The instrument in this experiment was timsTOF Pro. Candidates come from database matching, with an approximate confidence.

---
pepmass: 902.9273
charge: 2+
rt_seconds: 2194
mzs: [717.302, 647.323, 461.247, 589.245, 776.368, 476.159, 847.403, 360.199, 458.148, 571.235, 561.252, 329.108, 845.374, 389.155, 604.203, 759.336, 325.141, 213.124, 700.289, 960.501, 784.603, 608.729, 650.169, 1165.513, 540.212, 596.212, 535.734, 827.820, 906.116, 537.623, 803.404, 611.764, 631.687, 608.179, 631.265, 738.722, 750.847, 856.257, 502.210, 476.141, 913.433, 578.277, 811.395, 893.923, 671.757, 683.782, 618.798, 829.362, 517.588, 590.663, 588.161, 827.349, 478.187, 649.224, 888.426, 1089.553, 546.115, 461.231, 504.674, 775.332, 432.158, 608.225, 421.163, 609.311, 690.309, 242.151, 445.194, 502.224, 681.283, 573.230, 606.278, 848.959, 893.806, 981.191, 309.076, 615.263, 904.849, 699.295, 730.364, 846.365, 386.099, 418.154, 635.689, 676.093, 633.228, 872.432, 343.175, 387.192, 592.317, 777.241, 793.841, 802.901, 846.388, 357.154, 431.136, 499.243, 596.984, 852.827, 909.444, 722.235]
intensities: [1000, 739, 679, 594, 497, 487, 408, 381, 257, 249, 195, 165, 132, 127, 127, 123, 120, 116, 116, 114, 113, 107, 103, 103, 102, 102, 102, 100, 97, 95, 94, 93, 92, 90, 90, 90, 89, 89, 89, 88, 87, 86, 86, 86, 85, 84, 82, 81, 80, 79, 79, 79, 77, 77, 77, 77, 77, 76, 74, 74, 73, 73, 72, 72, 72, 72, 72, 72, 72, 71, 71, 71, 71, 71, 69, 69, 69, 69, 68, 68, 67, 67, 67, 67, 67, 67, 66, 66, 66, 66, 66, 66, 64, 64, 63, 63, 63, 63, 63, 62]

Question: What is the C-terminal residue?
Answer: The residue is arginine (R).

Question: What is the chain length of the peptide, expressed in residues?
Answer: 17 residues in total.

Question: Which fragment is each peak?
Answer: 360.199 [y3 +GQR], 461.247 [y4 +T], 647.323 [y5 +W], 776.368 [y6 +E], 847.403 [y7 +A], 960.501 [y8 +L], 476.159 [b5], 589.245 [b6 +I], 717.302 [b7 +Q], 845.374 [b9 +GA], 343.175 [y3-NH3], 759.336 [y6-NH3], 329.108 [b4-H2O], 458.148 [b5-H2O], 571.235 [b6-H2O], 699.295 [b7-H2O], 700.289 [b7-NH3], 827.349 [b9-H2O], 561.252 [a6], 893.923 [prec-H2O^2+], 242.151 [int. IQ]

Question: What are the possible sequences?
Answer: SDGSEIQGALAEWTGQR - 0.99

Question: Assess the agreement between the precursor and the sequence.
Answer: The theoretical m/z is 902.9267, which gives an error of +0.7 ppm.

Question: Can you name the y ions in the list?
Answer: y3, y4, y5, y6, y7 and y8.

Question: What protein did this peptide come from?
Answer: Glutaredoxin (GRX, A0A3Q7K7R0, Cicer arietinum), residues 49 to 65.

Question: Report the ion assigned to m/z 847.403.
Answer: You are looking at y7 at m/z 847.403, which corresponds to the last 7 residues (AEWTGQR), charge 1+.